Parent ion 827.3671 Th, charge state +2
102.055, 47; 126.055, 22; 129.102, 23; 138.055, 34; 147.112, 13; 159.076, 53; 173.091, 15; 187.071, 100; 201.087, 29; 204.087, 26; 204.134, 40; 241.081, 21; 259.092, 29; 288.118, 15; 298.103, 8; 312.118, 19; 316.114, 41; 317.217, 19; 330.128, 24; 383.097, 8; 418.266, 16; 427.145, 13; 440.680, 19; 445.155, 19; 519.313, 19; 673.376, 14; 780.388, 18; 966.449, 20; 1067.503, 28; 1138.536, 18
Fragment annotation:
m/z 147.112: y1
m/z 204.134: y2
m/z 317.217: y3
m/z 418.266: y4
m/z 519.313: y5
m/z 780.388: y7
m/z 966.449: y9
m/z 1067.503: y10
m/z 1138.536: y11
m/z 187.071: b2
m/z 316.114: b3
m/z 445.155: b4
m/z 129.102: y1-H2O
m/z 298.103: b3-H2O
m/z 427.145: b4-H2O
m/z 159.076: a2
m/z 288.118: a3
m/z 173.091: int AT
m/z 201.087: int AE
m/z 241.081: int EE-H2O
m/z 259.092: int EE
m/z 312.118: int AEE-H2O
m/z 330.128: int AEE
m/z 102.055: imm. E
First choice: DAEEAATGEC(cam)TTTLGK (confident)
Elemental formula: C65H108N18O30S | Calculated mass: 1652.7199 Da | Explained intensity: 84% | Backbone bonds with an ion: 12 of 15 | Neutral mass: 1652.720 Da

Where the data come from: The sample was sourced from Rattus norvegicus. Experimental condition: method: nanoLC-MS/MS, data-dependent acquisition, label-free. The protease used was trypsin.